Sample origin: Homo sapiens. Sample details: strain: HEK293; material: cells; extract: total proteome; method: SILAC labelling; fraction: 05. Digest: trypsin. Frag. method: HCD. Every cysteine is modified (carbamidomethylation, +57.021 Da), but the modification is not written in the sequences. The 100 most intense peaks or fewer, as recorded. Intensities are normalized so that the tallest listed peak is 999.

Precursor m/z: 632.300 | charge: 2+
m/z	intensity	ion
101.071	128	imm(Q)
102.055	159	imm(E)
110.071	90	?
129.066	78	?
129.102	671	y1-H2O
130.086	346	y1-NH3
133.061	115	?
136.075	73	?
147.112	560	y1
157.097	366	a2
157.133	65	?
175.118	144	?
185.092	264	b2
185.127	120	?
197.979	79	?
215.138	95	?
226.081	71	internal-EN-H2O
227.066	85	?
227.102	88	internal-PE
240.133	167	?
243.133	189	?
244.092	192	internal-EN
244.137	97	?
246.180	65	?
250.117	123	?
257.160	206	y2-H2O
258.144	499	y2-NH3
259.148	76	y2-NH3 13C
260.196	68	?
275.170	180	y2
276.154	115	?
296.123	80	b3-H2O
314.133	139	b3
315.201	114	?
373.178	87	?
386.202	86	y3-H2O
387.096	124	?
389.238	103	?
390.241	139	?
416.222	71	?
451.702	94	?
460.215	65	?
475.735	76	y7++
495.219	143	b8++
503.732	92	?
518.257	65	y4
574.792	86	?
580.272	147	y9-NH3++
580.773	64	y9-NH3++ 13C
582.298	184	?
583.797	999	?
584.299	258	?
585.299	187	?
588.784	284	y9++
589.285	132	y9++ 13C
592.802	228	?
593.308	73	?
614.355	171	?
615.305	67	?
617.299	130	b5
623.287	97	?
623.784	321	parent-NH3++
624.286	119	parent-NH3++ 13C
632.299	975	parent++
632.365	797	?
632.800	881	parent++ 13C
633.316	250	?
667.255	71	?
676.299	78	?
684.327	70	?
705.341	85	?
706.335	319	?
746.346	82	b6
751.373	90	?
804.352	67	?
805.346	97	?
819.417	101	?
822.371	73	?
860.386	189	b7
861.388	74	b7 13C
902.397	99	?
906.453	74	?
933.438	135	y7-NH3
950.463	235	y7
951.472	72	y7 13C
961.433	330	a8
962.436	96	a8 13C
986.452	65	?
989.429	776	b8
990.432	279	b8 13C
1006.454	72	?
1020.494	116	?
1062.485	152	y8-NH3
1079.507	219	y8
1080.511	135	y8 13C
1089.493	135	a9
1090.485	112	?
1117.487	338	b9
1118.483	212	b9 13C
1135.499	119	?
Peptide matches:
1) SPEFRENEQK - 99%
Mods: none
Calculated monoisotopic mass: 1262.5891 Da
Matched intensity: 58%
Backbone bonds with an ion: 8 of 9
Organism: Homo sapiens
Observed mass: 1262.585 Da
Order not shown by the fragments: F4-R5